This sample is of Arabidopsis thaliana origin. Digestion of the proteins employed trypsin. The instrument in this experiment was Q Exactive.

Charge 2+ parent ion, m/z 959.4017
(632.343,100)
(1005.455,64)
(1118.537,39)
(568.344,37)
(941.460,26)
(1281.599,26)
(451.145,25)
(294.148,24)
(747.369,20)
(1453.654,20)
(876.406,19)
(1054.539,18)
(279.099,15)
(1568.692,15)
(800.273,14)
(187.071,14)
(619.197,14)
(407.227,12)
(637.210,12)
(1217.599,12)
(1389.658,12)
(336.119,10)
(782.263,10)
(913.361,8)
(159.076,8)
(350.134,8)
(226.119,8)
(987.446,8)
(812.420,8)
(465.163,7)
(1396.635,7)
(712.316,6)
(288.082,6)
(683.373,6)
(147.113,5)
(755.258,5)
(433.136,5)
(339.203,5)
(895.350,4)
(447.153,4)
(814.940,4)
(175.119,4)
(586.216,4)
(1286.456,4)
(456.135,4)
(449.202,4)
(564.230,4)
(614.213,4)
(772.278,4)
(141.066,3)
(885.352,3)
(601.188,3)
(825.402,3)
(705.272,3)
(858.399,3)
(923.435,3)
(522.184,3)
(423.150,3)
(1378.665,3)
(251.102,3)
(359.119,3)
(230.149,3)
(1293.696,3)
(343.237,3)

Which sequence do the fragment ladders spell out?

Precursor record: m/z 959.4017 | charge 2+ | neutral mass 1916.789 Da.

y series (read from the C-terminus; start 19.018, water plus a proton):
y1 147.113: +128.095 = K
y2 294.148: +147.035 = M(+15.99)
y3 407.227: +113.079 = L/I
y5 632.343: +225.116 = perhaps P + Q (order unknown)
y6 747.369: +115.026 = D
y7 876.406: +129.037 = E
y8 1005.455: +129.049 = E
y9 1118.537: +113.082 = L/I
y10 1281.599: +163.062 = Y
y11 1396.635: +115.036 = D
y12 1453.654: +57.019 = G
y13 1568.692: +115.038 = D
The gap from the last y ion to the whole peptide (MH+) is 349.10, which corresponds to a gap, left open

Starting from a proton (1.007), the b series reads from the N-terminus:
b 187.071: +186.064 = perhaps W, or A + D, or E + G (order unknown)
b 350.134: +163.063 = Y
b 465.163: +115.029 = D
b 522.184: +57.021 = G
b 637.210: +115.026 = D
b 800.273: +163.063 = Y
b 913.361: +113.088 = L/I
b 1286.456: +373.095 = a gap, left open

Putting the steps together: <gap 186.064>YDGDYLEED<gap 225.116>LM(ox)K. This is not a full sequence. Each L may be isoleucine.

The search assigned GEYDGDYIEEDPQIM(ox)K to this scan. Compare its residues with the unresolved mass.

Gap 186.064 -> GE (186.064)
Gap 225.116 -> PQ (225.111)
Calculated mass 1916.799 Da; observed 1916.789 Da.

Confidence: high, 99%
Peaks accounted for: 147.113 y1, 159.076 a2, 187.071 b2, 226.119 PQ internal, 230.149 y2-CH4SO, 251.102 YD-CO internal, 279.099 YD internal, 288.082 DGD internal, 294.148 y2, 336.119 YDG internal, 339.203 PQI internal, 350.134 b3, 407.227 y3, 447.153 b4-H2O, 449.202 GDYI internal, 451.145 YDGD internal, 465.163 b4, 522.184 b5, 568.344 y5-CH4SO, 619.197 b6-H2O, 632.343 y5, 637.210 b6, 683.373 y6-CH4SO, 747.369 y6, 772.278 a7, 782.263 b7-H2O, 800.273 b7, 858.399 y7-H2O, 876.406 y7, 895.350 b8-H2O, 913.361 b8, 941.460 y8-CH4SO, 987.446 y8-H2O, 1005.455 y8, 1054.539 y9-CH4SO, 1118.537 y9, 1217.599 y10-CH4SO, 1281.599 y10, 1286.456 b11, 1389.658 y12-CH4SO, 1396.635 y11, 1453.654 y12, 1568.692 y13